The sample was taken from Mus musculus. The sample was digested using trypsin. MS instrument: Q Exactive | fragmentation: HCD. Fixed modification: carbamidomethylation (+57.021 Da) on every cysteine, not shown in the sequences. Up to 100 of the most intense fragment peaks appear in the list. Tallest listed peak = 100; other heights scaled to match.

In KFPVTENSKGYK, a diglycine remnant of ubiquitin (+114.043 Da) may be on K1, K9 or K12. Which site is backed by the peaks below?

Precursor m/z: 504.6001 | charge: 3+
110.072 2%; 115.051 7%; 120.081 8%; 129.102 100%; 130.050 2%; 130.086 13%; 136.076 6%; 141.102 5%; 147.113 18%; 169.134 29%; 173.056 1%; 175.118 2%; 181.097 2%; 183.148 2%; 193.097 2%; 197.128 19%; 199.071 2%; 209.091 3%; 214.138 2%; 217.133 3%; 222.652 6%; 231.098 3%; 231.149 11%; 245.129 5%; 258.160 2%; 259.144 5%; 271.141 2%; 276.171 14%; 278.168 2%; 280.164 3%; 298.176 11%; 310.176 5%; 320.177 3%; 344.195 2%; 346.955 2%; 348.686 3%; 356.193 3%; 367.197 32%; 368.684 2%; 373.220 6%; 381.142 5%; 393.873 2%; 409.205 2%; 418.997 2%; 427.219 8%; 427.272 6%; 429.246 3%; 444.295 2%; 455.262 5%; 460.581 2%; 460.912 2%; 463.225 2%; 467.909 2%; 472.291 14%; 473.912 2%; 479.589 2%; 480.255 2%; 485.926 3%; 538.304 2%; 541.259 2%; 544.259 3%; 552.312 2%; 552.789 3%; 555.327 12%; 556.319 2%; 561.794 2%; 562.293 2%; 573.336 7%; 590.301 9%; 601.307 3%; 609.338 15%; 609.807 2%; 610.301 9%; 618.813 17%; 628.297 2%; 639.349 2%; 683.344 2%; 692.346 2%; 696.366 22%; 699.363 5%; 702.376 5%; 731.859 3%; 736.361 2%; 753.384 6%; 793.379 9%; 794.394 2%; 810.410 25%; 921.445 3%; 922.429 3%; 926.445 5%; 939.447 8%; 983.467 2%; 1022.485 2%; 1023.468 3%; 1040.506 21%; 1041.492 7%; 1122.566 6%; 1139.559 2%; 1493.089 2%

K9 accounts for y1 at 147.113, y2 at 310.176 and y3 at 367.197, which K12 cannot do. There is a fit between y10++ at 618.813, y6 at 810.410 and y8 at 1040.506 and K9, and none between y10++ at 618.813, y6 at 810.410 and y8 at 1040.506 and K1. The peptide is KFPVTENSK[GG]GYK, with the modification on K9.

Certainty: 0.99
Peak assignments: 120.08 = imm F | 129.10 = y1-H2O | 130.09 = y1-NH3 | 136.08 = imm Y | 147.11 = y1 | 169.13 = int. PV-CO | 197.13 = int. PV | 217.13 = int. FP-CO | 231.10 = int. TE | 245.13 = int. FP | 258.16 = b2-H2O | 259.14 = b2-NH3 | 276.17 = b2 | 278.17 = b5-H2O++ | 280.16 = int. PVT-H2O | 298.18 = int. PVT | 310.18 = y2 | 344.20 = int. FPV | 348.69 = y5++ | 356.19 = b3-NH3 | 367.20 = y3 | 373.22 = b3 | 427.22 = int. PVTE | 444.30 = a4 | 455.26 = b4-NH3 | 472.29 = b4 | 541.26 = int. PVTEN | 555.33 = b5-H2O | 556.32 = b5-NH3 | 573.34 = b5 | 609.34 = y4 | 609.81 = y10-H2O++ | 610.30 = y10-NH3++ | 618.81 = y10++ | 628.30 = int. PVTENS | 683.34 = b11++ | 692.35 = y11++ | 696.37 = y5 | 702.38 = b6 | 793.38 = y6-NH3 | 810.41 = y6 | 921.45 = y7-H2O | 922.43 = y7-NH3 | 939.45 = y7 | 1022.49 = y8-H2O | 1023.47 = y8-NH3 | 1040.51 = y8 | 1139.56 = y9